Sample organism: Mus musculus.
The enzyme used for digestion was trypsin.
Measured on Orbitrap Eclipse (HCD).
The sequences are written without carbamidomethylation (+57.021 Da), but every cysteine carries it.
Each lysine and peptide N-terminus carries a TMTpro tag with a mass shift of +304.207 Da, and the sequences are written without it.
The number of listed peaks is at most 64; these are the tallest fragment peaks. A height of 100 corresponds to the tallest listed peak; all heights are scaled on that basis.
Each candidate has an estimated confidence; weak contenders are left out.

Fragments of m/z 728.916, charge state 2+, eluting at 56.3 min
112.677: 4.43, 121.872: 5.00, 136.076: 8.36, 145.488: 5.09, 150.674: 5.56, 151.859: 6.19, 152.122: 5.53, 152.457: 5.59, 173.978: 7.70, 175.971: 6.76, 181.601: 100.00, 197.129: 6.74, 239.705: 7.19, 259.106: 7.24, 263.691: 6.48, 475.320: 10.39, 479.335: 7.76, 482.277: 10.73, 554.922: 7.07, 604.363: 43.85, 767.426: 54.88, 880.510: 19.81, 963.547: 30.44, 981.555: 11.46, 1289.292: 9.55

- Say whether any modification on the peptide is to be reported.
  No reportable modification.

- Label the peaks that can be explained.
  b2 (475.320) | b3 (604.363) | b4 (767.426) | b5 (880.510) | b6 (981.555) | b6-H2O (963.547) | immonium Y (136.076)

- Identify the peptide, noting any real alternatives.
  AVEYLTLSSVA (near certain)

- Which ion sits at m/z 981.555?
  For m/z 981.555, the assignment is b6: the first 6 residues (AVEYLT), charge 1+.